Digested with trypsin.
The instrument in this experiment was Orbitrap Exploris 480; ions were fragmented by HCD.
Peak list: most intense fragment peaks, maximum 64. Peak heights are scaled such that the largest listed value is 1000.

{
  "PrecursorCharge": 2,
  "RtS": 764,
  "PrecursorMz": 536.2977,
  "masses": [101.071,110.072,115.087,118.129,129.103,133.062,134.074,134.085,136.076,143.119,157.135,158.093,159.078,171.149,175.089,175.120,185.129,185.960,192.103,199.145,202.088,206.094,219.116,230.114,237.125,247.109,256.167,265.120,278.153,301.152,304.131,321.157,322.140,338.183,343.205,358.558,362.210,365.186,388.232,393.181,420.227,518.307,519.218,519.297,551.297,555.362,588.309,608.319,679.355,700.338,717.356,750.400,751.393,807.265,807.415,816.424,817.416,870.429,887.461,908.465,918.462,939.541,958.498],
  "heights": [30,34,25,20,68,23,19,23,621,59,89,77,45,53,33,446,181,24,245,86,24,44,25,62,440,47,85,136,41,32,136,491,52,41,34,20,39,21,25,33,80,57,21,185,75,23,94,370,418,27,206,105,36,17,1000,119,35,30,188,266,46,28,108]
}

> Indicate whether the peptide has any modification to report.
Modifications to report: none.

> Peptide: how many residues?
Residue count: 10.

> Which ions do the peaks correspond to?
133.062 y1, 157.135 a2, 185.129 b2, 256.167 b3, 588.309 y5, 717.356 y6, 816.424 y7, 870.429 y8-NH3, 887.461 y8, 958.498 y9

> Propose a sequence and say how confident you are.
LAAVEARVEN
Probability correct: 0.99
Probable co-eluting peptide: YTGAAGYNVR [z=2] - 175.120 y1, 265.120 b2, 322.140 b3, 388.232 y3, 393.181 b4, 551.297 y4, 608.319 y5, 679.355 y6, 807.415 y8, 908.465 y9